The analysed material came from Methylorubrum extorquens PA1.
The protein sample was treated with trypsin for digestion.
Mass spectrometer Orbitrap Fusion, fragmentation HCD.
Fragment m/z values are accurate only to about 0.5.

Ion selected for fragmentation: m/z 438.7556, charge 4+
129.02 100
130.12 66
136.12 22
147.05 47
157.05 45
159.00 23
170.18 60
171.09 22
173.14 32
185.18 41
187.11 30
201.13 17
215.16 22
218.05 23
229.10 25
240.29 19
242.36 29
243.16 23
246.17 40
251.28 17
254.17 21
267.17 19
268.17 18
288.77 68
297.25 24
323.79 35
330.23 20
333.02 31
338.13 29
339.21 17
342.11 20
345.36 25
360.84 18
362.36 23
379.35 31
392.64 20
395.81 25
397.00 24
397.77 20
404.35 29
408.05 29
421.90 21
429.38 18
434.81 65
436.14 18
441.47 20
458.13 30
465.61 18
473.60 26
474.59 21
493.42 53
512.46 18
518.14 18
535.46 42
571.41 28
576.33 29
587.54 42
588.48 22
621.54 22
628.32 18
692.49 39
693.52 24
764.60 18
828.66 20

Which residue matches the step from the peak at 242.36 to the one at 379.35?
The distance between the peaks is 136.99, which fits the residue mass of histidine (H), 137.06.

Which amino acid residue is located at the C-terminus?
Residue: lysine (K).

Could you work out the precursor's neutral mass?
First m/z − 1.00728, then × 4: 1750.993 Da.

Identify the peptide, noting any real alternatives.
KIHVDVDASSINKVVK (99%)

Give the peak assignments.
* 147.05 = y1
* 246.17 = y2
* 345.36 = y3
* 587.54 = y5
* 242.36 = b2
* 379.35 = b3
* 297.25 = b5²⁺
* 692.49 = b6
* 404.35 = b7²⁺
* 473.60 = y9²⁺ or y4